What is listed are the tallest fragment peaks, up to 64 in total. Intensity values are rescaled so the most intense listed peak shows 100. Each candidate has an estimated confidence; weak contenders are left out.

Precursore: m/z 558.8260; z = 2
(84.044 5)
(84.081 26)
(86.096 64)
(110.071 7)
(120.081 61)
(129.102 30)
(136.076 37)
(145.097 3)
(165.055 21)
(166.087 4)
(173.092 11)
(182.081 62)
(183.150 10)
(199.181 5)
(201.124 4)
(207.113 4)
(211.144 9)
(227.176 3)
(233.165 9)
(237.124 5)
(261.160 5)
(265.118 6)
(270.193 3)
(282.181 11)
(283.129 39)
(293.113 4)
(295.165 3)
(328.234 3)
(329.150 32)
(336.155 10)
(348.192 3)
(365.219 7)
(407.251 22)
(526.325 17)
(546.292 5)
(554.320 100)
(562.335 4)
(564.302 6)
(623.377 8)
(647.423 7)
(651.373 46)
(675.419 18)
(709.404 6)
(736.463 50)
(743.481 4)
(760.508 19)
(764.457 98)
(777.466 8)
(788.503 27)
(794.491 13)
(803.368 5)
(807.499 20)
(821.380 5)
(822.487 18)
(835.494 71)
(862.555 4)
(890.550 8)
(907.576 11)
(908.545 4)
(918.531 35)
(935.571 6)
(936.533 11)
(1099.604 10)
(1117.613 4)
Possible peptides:
#1 KAKAYILFY 99%
Modifications: none
Precursor mass error: -0.4 ppm
Share of listed intensity explained: 32%
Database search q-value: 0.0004
From protein: Ubiquitin carboxyl-terminal hydrolase 3 (USP3, Q9Y6I4)
Location: 500-508
Organism: Homo sapiens
Order not fixed by the main ion series: K1-K3, A4-Y5
Explained peaks:
mz,ion
182.081,y1
329.150,y2
328.234,b3
562.335,b5
675.419,b6
788.503,b7
935.571,b8
647.423,a6
760.508,a7
907.576,a8
348.192,internal AYI
84.081,immonium K-NH3
86.096,immonium L/I
120.081,immonium F
136.076,immonium Y
Probably mixed in: RIHFPLATY, charge 2, m/z 559.31; its peaks: b2 270.193, y2 283.129, b3 407.251, b4 554.320, y5 564.302, b5 651.373, b6 764.457, b7 835.494

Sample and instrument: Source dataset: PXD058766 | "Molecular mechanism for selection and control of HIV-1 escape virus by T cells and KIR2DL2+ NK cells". The study covers Homo sapiens and Human immunodeficiency virus 1. No protease was added before measurement. MS instrument: Q Exactive HF.